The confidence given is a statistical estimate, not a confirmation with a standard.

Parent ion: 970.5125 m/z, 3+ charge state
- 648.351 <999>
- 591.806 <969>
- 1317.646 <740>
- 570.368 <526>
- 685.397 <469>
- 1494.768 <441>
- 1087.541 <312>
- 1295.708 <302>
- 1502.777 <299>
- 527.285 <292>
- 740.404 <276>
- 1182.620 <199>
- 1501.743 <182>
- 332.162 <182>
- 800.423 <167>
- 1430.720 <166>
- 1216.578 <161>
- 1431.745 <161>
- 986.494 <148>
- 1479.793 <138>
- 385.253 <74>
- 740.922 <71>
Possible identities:
1) IADRIEQNLELLAITETWDN(+0.98)GKPIR [0.50]
2) IADRIEQNLEILAITETWDN(+0.98)GKPIR [0.50]
Fragment annotation, assuming the first: 385.25 -> y3, 527.29 -> b9^2, 570.37 -> y5, 591.81 -> b10^2, 648.35 -> b11^2, 685.40 -> y6, 740.40 -> b13^2, 800.42 -> y7, 986.49 -> y8, 1087.54 -> y9, 1182.62 -> b10, 1216.58 -> y10, 1295.71 -> b11, 1317.65 -> y11, 1430.72 -> y12, 1479.79 -> b13, 1501.74 -> y13

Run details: organism=Pseudomonas putida KT2440. Sample conditions: strain: PaW85 (KT2440 isogenic); material: whole cells; genotype: truA deletion; medium: M9 glucose + casamino acids; time: mid-log phase. The protease used was trypsin. The instrument used was LTQ Orbitrap XL.